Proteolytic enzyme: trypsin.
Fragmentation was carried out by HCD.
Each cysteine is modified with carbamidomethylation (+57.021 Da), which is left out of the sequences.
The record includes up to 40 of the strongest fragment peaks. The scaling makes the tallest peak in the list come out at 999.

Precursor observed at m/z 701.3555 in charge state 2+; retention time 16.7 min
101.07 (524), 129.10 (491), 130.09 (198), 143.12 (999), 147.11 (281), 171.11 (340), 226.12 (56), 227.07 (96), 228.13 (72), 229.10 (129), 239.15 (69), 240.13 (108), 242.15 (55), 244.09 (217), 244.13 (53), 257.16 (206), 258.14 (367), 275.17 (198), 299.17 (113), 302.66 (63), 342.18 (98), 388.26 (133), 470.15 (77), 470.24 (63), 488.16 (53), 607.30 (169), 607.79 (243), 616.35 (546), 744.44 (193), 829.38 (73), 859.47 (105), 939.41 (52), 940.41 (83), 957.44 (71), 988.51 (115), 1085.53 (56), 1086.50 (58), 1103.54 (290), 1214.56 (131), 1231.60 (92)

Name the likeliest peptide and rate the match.
AVQDEDKPMIQK
Estimated confidence: 99%
Lower-ranked matches: n/a

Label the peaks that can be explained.
imm. Q = 101.07; y1-H2O = 129.10; y1-NH3 = 130.09; a2 = 143.12; y1 = 147.11; b2 = 171.11; int(VQ) = 228.13; int(PM) = 229.10; int(IQ) = 242.15; int(QD) = 244.09; int(DK) = 244.13; y2-H2O = 257.16; y2-NH3 = 258.14; y2 = 275.17; b3 = 299.17; int(PMI) = 342.18; y3 = 388.26; int(PMIQ) = 470.24; int(QDED) = 488.16; y10-H2O^2 = 607.30; y10-NH3^2 = 607.79; y5 = 616.35; y6 = 744.44; y7 = 859.47; y8 = 988.51; y9-H2O = 1085.53; y9 = 1103.54; y10-NH3 = 1214.56; y10 = 1231.60

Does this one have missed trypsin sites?
The peptide contains none.

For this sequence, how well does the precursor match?
The m/z should be 701.3558 in theory, so the error is -0.4 ppm.

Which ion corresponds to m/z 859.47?
Ion y7 is the peak at m/z 859.47: the last 7 residues (DKPMIQK), charge 1+.